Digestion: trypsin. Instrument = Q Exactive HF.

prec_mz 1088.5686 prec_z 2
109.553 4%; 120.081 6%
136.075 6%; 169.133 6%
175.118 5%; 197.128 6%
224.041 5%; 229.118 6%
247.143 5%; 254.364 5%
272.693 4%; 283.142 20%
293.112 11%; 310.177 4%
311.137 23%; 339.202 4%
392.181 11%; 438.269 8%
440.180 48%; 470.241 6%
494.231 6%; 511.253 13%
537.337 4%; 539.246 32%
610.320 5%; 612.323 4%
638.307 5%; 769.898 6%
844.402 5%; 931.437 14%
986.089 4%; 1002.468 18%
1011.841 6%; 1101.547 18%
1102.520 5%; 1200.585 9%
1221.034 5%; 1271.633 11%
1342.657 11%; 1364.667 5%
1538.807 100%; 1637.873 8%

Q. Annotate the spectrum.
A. 175.118 y1 +R, 470.241 y4 +TGH, 612.323 y6 +AA, 844.402 y8 +TM, 931.437 y9 +S, 1002.468 y10 +A, 1101.547 y11 +V, 1200.585 y12 +V, 1271.633 y13 +A, 1342.657 y14 +A, 1538.807 y16 +PV, 769.898 y16++, 1637.873 y17 +V, 311.137 b2 +FY, 440.180 b3 +E, 539.246 b4 +V, 638.307 b5 +V, 283.142 a2, 511.253 a4, 610.320 a5, 169.133 internal VP-CO, 197.128 internal VP, 229.118 internal EV, 293.112 internal YE, 339.202 internal PVAA, 392.181 internal YEV, 438.269 internal PVAAV, 537.337 internal PVAAVV, 120.081 imm(F), 136.075 imm(Y)

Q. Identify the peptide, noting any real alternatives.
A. FYEVVPVAAVVASTMAATGHR (0.99)

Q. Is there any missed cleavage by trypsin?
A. No missed cleavages.

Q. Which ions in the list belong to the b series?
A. b2, b3, b4 and b5.

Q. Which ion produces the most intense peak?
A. Identity of m/z 1538.807: y16 - the last 16 residues (PVAAVVASTMAATGHR), charge 1+.

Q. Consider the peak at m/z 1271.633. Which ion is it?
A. m/z 1271.633 represents y13, namely the last 13 residues (AVVASTMAATGHR), charge 1+.